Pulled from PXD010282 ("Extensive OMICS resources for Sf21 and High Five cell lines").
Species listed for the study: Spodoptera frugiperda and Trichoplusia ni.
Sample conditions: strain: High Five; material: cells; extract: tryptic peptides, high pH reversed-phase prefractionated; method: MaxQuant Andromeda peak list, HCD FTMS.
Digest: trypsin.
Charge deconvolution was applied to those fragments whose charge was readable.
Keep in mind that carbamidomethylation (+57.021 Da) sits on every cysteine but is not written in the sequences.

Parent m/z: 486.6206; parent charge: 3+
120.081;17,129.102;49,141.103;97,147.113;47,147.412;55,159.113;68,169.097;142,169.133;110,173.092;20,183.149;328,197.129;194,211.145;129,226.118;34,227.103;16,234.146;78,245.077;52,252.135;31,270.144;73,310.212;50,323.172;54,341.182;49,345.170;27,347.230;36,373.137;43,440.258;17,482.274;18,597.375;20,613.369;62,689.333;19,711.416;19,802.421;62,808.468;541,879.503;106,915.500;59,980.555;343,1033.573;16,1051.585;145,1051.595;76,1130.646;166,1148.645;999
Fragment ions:
147.113 y1 +K
234.146 y2 +S
347.230 y3 +L
597.375 y5 +HL
711.416 y6 +N
808.468 y7 +P
879.503 y8 +A
440.258 y8++
980.555 y9 +T
1051.585 y10 +A
1148.645 y11 +P
197.129 b2 +VP
310.212 b3 +L
129.102 y1-H2O
1033.573 y10-H2O
169.133 a2
141.103 int(PA-CO)
169.097 int(PA)
173.092 int(AT)
183.149 int(PL-CO)
211.145 int(PL)
252.135 int(PAT-H2O)
270.144 int(PAT)
341.182 int(PATA)
Peptide call: VPLPATAPNHLLSK (very high, 99%)
Mods: none
Elemental formula: C67H112N18O18
Monoisotopic mass: 1456.8402 Da
Cleavages seen: 11 of 13
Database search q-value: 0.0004
Protein match: Uncharacterized protein LOC113496472 (LOC113496472, A0A7E5VT48)
Location: 20-33
Observed mass: 1456.840 Da
Specificity: one end was not made by the enzyme
Residues whose order the peaks leave open: V1-P2, H10-L11